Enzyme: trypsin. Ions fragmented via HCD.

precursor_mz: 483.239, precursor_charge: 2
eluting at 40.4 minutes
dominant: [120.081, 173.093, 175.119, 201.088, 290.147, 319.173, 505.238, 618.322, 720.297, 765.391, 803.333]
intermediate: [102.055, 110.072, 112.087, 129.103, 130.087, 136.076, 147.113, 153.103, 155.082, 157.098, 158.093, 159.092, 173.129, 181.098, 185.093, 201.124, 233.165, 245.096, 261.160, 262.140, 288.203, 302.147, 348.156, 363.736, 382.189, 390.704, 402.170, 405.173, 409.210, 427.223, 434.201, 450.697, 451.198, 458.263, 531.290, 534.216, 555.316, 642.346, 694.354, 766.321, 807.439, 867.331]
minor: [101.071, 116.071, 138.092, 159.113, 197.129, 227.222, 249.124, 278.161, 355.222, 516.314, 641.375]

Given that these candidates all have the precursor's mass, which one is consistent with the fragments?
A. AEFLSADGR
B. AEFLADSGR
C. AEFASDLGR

Option: B; peptide: AEFLADSGR. The b and y ion matches total 6 for A, 8 for B and 5 for C.

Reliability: 99%
What each peak is: immonium E at 102.055, immonium R-NH3 at 112.087, immonium F at 120.081, y1-NH3 at 158.093, a2 at 173.093, y1 at 175.119, b2 at 201.088, int(FL-CO) at 233.165, int(FL) at 261.160, y3-NH3 at 302.147, y3 at 319.173, b3 at 348.156, y4 at 434.201, y5 at 505.238, y6 at 618.322, y7 at 765.391
Another precursor seems to contribute: RKVEQLYNELR (3+), giving y2 at 288.203, y4 at 531.290, b5 at 641.375, y5 at 694.354, y6 at 807.439